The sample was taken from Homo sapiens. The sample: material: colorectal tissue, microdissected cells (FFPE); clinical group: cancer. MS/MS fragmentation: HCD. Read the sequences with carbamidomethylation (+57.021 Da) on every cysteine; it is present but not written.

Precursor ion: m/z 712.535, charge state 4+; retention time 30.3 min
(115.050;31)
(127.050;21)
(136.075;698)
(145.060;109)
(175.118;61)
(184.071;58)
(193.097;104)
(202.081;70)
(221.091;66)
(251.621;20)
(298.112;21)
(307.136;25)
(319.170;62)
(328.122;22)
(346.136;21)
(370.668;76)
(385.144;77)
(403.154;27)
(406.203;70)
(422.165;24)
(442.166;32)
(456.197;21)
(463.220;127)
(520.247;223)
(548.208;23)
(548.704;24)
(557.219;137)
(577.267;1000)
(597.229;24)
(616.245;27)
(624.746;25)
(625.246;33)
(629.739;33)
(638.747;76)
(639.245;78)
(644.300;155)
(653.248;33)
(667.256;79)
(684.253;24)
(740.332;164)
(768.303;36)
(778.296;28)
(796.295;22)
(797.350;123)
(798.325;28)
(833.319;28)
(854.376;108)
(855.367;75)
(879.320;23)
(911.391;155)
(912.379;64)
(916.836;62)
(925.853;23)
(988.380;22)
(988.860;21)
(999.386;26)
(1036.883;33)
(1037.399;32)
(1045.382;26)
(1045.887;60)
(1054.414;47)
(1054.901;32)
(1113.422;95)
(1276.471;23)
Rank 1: SGGSGGGHSGGSGGNYGGGSGSGGGSGGGYGGGSGSR
P(correct): 0.99
PTMs: none | Calculated mass: 2846.1221 Da | Bonds covered: 21 of 36 | Organism: Homo sapiens | Measured neutral mass: 2846.111 Da
Matched peaks: 115.050: int GG; 127.050: b(2)-H2O; 136.075: immonium Y; 145.060: b(2); 175.118: y(1); 184.071: b(3)-H2O; 193.097: int YG-CO; 202.081: b(3); 221.091: int YG; 251.621: y(6)-H2O++; 319.170: y(3); 328.122: b(5)-H2O; 346.136: b(5); 370.668: y(8)++; 385.144: b(6)-H2O; 403.154: b(6); 406.203: y(4); 442.166: b(7)-H2O; 456.197: y(11)++; 463.220: y(5); 520.247: y(6); 548.208: b(15)-H2O++; 548.704: b(15)-NH3++; 557.219: b(15)++; 577.267: y(7); 597.229: b(8); 629.739: b(16)-H2O++; 638.747: b(16)++; 639.245: b(16)++ 13C; 667.256: b(17)++; 740.332: y(8); 796.295: b(21)++; 797.350: y(9); 798.325: b(11); 854.376: y(10); 911.391: y(11); 916.836: b(25)-NH3++; 988.380: b(27)-H2O++; 988.860: b(27)-NH3++; 999.386: b(14); 1045.382: b(29)-H2O++; 1045.887: b(29)-NH3++; 1054.414: b(29)++; 1113.422: b(15); 1276.471: b(16)